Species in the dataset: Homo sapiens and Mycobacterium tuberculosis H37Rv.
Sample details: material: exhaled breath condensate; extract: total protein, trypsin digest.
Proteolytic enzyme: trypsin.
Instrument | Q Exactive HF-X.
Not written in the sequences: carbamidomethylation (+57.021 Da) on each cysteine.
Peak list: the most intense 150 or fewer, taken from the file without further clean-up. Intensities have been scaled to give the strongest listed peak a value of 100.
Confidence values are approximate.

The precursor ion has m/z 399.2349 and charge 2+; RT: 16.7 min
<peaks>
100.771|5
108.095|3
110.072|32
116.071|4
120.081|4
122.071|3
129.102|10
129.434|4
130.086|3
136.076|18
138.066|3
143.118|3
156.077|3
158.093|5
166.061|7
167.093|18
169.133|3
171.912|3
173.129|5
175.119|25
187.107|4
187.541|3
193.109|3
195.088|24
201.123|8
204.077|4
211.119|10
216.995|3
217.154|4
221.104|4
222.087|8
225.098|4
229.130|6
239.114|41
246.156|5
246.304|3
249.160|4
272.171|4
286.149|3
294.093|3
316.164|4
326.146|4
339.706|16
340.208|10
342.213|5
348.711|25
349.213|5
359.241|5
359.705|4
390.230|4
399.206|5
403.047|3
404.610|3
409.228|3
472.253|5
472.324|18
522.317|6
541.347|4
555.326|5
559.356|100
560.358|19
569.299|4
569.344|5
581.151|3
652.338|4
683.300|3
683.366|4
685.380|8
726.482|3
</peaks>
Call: THSLLAR
Chance of being right: 0.99
Elemental formula: C34H60N12O10
Bond coverage: 6 of 6
Protein: Phthiotriol/phenolphthiotriol dimycocerosates methyltransferase (Rv2952, P9WIN3)
Residues: 6-12
Organism: Mycobacterium tuberculosis
Fragment assignments:
immonium H	110.07
y1-NH3+	158.09
internal SL-CO	173.13
y1+	175.12
internal SL	201.12
a2+	211.12
b2-H2O+	221.10
internal HS	225.10
y2-NH3+	229.13
b2+	239.11
y2+	246.16
b3+	326.15
y6-H2O++	339.71
y6-H2O++ isotope	340.21
y3-NH3+	342.21
y6++	348.71
y6++ isotope	349.21
y3+	359.24
parent-H2O++	390.23
y4+	472.32
y5-H2O+	541.35
y5+	559.36
y5+ isotope	560.36